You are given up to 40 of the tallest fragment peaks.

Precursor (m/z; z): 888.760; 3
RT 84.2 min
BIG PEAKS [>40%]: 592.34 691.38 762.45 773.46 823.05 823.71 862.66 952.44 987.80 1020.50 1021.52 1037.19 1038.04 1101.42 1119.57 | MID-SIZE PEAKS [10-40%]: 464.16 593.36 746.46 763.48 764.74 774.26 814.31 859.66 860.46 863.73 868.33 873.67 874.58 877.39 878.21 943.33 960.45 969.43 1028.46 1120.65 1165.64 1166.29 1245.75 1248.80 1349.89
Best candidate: [+57.0215]-KKMDADLSQLQTEVEEAVQEC[+57.0215]R
Confidence: about even, 45%
Other candidates: KK[+57.0215]MDADLSQLQTEVEEAVQEC[+57.0215]R (less likely, 10%); K[+57.0215]KMDADLSQLQTEVEEAVQEC[+57.0215]R (less likely, 10%)
Same sequence; the site is what is uncertain.
Precursor neutral mass: 2663.258 Da
Matched peaks (top candidate): y3 (464.16), y4 (592.34), y4 iso1 (593.36), y5 (691.38), b6 (746.46), y6 (762.45), y6 iso1 (763.48), b13-H2O++ or b13-NH3++ (764.74), b13++ (773.46), b14++ (823.05), b16-H2O++ or b16-NH3++ (943.33), b16++ (952.44), y16++ (960.45), b17++ (987.80), y8 (1020.50), y8 iso1 (1021.52), b18-H2O++ or b18-NH3++ (1028.46), b18++ (1037.19), b19++ (1101.42), y9 (1119.57), y9 iso1 (1120.65), b20++ (1165.64), b21++ (1245.75), y10 (1248.80)

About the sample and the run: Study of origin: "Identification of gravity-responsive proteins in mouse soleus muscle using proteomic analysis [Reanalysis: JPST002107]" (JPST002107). Source species: Mus musculus. Proteolytic enzyme: trypsin. The peptide ions were fragmented by CID; the mass spectrometer was LTQ Orbitrap Elite. The fragment scans are low resolution (about ±0.5 m/z).